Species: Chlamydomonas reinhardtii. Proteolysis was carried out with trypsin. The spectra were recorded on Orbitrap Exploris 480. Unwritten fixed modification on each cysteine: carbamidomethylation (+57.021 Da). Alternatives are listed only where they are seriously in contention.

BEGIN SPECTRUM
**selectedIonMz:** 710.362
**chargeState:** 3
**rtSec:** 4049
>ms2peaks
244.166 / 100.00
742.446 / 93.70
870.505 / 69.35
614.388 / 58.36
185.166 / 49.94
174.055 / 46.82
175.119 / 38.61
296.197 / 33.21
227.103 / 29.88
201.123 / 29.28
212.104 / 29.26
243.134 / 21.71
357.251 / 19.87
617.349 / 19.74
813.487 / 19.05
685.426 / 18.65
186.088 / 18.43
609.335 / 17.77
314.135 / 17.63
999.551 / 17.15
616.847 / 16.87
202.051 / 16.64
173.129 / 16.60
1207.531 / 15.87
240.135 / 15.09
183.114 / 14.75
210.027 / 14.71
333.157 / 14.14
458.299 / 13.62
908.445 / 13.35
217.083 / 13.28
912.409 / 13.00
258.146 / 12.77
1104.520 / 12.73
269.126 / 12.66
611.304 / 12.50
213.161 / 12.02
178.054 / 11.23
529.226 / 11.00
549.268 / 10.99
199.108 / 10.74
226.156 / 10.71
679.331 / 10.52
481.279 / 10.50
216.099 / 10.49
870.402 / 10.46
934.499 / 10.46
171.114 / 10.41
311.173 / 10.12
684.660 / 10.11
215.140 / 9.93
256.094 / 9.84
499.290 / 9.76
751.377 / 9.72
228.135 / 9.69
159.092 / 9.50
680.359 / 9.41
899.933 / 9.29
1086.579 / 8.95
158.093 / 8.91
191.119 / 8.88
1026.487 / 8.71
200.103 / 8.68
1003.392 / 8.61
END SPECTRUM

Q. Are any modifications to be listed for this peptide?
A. No, nothing to report.

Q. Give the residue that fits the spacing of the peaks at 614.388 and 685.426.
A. The residue matching the gap of 71.038 is alanine (A), residue mass 71.037.

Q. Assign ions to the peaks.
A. y2 +PK = 244.166; y3 +L = 357.251; y4 +T = 458.299; y6 +GV = 614.388; y7 +A = 685.426; y8 +G = 742.446; y9 +A = 813.487; y10 +G = 870.505; y11 +E = 999.551; y12 +S = 1086.579; y21 2+ = 908.445; b2 +IS = 201.123; y2-H2O = 226.156; y16-NH3 2+ = 679.331; y21-NH3 2+ = 899.933; b2-H2O = 183.114; b3-H2O = 296.197; b7-H2O = 680.359; a2 = 173.129; int GAG = 186.088; int PE-CO = 199.108; int AGA = 200.103; int TL = 215.140; int SAG = 216.099; int ES = 217.083; int PE = 227.103; int AGV = 228.135; int GVT-H2O = 240.135; int GVT = 258.146; int PES = 314.135; int PESAGS = 529.226

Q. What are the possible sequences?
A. {"ISLPESAGSGSGSEGAGAGVTLPK": "very high, 99%"}